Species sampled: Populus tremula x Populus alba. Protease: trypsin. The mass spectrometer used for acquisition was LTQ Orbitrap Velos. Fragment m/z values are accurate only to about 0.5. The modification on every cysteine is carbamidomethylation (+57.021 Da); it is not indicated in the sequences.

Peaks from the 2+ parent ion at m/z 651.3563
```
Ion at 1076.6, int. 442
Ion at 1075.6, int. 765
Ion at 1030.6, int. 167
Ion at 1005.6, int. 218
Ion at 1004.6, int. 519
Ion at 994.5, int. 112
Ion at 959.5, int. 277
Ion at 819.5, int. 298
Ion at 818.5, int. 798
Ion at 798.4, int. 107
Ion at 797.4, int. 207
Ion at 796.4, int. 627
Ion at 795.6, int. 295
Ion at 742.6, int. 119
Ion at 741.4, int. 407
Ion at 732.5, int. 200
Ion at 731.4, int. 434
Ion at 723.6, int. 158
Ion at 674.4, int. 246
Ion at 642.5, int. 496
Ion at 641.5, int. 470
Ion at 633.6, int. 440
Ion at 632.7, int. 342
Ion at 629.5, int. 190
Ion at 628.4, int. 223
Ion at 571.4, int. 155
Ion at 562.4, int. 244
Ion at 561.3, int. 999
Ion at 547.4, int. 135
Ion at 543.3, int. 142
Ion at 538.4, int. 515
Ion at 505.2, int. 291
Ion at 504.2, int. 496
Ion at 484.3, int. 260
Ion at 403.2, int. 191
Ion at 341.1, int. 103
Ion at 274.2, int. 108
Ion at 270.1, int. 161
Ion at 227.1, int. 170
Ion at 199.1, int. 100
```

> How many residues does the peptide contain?
Length: 13 residues.

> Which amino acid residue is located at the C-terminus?
It is arginine (R).

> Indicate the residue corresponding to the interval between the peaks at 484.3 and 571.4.
A residue mass of 87.0, that of serine (S), matches the observed gap of 87.1.

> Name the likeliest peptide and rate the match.
LLAGESGIGTIDR
Match probability: 99%

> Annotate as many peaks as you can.
y3+ at 403.2; y4+ at 504.2; y5+ at 561.3; y6+ at 674.4; y7+ at 731.4; y8+ at 818.5; y10+ at 1004.6; y11+ at 1075.6; y11++ at 538.4; b2+ at 227.1; b5+ at 484.3; b6+ at 571.4; b7+ at 628.4; b8+ at 741.4; b11-H2O+ at 994.5; a2+ at 199.1; a3+ at 270.1; y5-H2O+ or a6+ at 543.3; parent-H2O++ at 642.5; y5+ isotope at 562.4; y7+ isotope at 732.5; b8+ isotope at 742.6; y8+ isotope at 819.5; y10+ isotope at 1005.6; y11+ isotope at 1076.6